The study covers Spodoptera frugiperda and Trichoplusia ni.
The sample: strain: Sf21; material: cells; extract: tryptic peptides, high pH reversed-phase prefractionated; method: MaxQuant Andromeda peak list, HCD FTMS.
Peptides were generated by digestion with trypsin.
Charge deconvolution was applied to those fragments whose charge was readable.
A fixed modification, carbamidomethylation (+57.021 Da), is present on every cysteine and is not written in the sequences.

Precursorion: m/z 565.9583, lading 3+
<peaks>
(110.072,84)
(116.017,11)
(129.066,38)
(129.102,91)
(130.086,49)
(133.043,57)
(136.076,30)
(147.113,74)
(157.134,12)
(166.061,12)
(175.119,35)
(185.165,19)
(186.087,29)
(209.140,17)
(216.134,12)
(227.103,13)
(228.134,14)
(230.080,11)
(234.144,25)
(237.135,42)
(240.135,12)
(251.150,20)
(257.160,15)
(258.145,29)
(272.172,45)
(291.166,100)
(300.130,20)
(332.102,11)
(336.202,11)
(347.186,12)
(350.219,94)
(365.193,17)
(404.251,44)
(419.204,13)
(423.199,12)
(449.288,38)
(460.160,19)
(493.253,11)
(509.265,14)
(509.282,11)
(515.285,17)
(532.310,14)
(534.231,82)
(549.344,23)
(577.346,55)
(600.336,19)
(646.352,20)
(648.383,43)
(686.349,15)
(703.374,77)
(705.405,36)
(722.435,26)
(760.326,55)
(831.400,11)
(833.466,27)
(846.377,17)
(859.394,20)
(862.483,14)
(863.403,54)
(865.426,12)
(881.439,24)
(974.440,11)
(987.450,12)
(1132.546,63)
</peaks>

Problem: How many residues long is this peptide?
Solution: Number of residues: 16.

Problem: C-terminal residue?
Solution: K, lysine.

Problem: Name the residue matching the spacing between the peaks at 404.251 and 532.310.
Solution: Difference 128.059, in line with glutamine (Q) (residue mass 128.059).

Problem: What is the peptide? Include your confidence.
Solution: IVHVQAGQCGNQIGSK
Reliability: 0.99

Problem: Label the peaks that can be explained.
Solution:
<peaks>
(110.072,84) imm. H
(116.017,11) none
(129.066,38) int AG
(129.102,91) y1-H2O
(130.086,49) y1-NH3
(133.043,57) imm. C(cam)
(136.076,30) none
(147.113,74) y1
(157.134,12) none
(166.061,12) none
(175.119,35) none
(185.165,19) a2
(186.087,29) int GQ
(209.140,17) int VH-CO
(216.134,12) y2-H2O
(227.103,13) none
(228.134,14) int VQ
(230.080,11) none
(234.144,25) y2
(237.135,42) int VH
(240.135,12) none
(251.150,20) none
(257.160,15) none
(258.145,29) y5-NH3++
(272.172,45) none
(291.166,100) y3
(300.130,20) int GNQ
(332.102,11) int CGN
(336.202,11) int VHV
(347.186,12) none
(350.219,94) b3
(365.193,17) int HVQ
(404.251,44) y4
(419.204,13) none
(423.199,12) y8-H2O++
(449.288,38) b4
(460.160,19) int QCGN
(493.253,11) none
(509.265,14) none
(509.282,11) none
(515.285,17) y5-NH3
(532.310,14) y5
(534.231,82) none
(549.344,23) none
(577.346,55) b5
(600.336,19) none
(646.352,20) y6
(648.383,43) b6
(686.349,15) y7-NH3
(703.374,77) y7
(705.405,36) b7
(722.435,26) none
(760.326,55) none
(831.400,11) none
(833.466,27) b8
(846.377,17) y8-NH3
(859.394,20) none
(862.483,14) none
(863.403,54) y8
(865.426,12) none
(881.439,24) none
(974.440,11) y9-NH3
(987.450,12) none
(1132.546,63) none
</peaks>

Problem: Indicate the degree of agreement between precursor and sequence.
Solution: Theoretical m/z = 565.9580, thus error = +0.5 ppm.